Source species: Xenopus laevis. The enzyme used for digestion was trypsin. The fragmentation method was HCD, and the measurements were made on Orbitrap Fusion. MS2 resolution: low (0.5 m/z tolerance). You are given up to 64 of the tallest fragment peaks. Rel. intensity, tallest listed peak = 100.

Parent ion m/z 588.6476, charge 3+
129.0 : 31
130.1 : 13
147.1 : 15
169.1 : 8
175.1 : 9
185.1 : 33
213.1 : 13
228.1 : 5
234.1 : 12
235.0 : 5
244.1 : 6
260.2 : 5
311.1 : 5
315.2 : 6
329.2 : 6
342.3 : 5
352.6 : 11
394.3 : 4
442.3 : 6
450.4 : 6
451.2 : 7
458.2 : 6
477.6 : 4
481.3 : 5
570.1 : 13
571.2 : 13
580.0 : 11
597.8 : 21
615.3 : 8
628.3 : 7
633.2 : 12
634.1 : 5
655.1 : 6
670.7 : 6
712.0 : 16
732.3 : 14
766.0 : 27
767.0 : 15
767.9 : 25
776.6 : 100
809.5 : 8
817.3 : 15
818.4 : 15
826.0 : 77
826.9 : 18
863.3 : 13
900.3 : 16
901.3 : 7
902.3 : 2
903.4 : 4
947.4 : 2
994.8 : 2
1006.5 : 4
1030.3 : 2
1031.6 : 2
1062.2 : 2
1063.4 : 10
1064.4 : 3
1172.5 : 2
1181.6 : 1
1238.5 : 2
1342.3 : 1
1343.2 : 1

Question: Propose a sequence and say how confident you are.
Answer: IVEIDSGRRVEFESK
Estimated probability: 99%

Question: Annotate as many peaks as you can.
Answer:
147.1	y1 +K
234.1	y2 +S
597.8	y10^2
712.0	y12^2 +ID
776.6	y13^2 +E
826.0	y14^2 +V
213.1	b2 +IV
342.3	b3 +E
570.1	b5 +ID
766.0	b13^2
809.5	b14^2 +S
129.0	y1-18
185.1	a2
767.9	y13-17^2 or y13-18^2
817.3	y14-17^2 or y14-18^2